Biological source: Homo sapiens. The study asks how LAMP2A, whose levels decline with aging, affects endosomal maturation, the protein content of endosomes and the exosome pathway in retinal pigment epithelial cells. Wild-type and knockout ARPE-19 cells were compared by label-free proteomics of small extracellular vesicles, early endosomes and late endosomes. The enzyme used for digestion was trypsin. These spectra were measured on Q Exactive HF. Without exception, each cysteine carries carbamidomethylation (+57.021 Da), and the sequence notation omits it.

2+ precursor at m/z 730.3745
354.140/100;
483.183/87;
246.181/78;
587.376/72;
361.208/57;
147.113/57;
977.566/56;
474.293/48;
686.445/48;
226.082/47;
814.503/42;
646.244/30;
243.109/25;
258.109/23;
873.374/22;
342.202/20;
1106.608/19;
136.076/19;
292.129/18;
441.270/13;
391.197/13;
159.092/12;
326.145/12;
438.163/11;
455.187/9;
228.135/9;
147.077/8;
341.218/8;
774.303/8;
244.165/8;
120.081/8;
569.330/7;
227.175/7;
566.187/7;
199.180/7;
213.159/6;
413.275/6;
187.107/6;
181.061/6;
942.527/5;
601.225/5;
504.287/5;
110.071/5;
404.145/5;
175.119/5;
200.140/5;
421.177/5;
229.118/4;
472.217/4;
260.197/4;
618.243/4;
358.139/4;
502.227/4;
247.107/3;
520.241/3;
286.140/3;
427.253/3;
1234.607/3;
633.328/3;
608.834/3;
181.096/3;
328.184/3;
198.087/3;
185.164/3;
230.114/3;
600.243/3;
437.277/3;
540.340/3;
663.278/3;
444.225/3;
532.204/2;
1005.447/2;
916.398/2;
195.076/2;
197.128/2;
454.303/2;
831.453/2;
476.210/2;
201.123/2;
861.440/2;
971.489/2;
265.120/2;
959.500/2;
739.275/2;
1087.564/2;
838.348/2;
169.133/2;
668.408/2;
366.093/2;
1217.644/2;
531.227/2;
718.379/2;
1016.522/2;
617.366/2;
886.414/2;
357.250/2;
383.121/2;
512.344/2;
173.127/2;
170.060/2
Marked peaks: 147.11 (y1), 246.18 (y2), 361.21 (y3), 474.29 (y4), 587.38 (y5), 686.45 (y6), 814.50 (y7), 977.57 (y8), 1106.61 (y9), 226.08 (b2), 354.14 (b3), 483.18 (b4), 646.24 (b5), 774.30 (b6), 873.37 (b7), 1217.64 (y10-NH3), 608.83 (y10-H2O^2+), 198.09 (a2), 326.15 (a3), 455.19 (a4), 185.16 (int. VL-CO), 199.18 (int. LL-CO), 200.14 (int. QV-CO), 201.12 (int. LD-CO), 213.16 (int. VL), 227.18 (int. LL), 228.14 (int. QV), 229.12 (int. LD), 230.11 (int. QE-CO), 243.11 (int. NQ), 258.11 (int. QE), 292.13 (int. YQ), 328.18 (int. LDV), 341.22 (int. QVL), 342.20 (int. LLD), 391.20 (int. YQV), 441.27 (int. VLLD), 454.30 (int. QVLL), 520.24 (int. EYQV), 136.08 (immonium Y)
First choice: [-17.0265]-QNQEYQVLLDVK (almost certain)
Molecular formula: C65H102N16O22
Monoisotopic mass: 1458.7355 Da
Precursor mass error: -0.7 ppm
Matched intensity: 82%
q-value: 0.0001
Observed mass: 1458.734 Da